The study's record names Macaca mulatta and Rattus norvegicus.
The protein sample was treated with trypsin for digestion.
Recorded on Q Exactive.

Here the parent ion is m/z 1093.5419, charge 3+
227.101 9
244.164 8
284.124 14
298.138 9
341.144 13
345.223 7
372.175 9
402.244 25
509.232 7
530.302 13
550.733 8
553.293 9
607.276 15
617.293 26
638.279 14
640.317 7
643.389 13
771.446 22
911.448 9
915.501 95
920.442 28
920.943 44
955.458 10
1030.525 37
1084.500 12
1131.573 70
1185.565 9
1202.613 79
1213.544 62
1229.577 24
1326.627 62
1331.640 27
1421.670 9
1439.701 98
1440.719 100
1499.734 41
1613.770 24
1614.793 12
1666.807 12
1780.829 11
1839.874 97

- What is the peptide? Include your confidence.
  1) LPHNATTGYEELLPEGGPAEATDGSGALQGGLR: high, 90%

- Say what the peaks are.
  - 227.101: internal PE
- 284.124: internal PEG
- 298.138: internal PAE
- 341.144: internal PEGG
- 345.223: y3
- 372.175: internal EEL
- 402.244: y4
- 509.232: internal PEGGPA
- 530.302: y5
- 607.276: b11++
- 643.389: y6
- 771.446: y8
- 915.501: y10
- 920.442: y20++
- 920.943: y20++ isotope
- 955.458: b9
- 1030.525: y11
- 1084.500: b10
- 1131.573: y12
- 1202.613: y13
- 1213.544: b11
- 1326.627: b12
- 1331.640: y14
- 1439.701: b13
- 1499.734: y16
- 1613.770: y18
- 1839.874: y20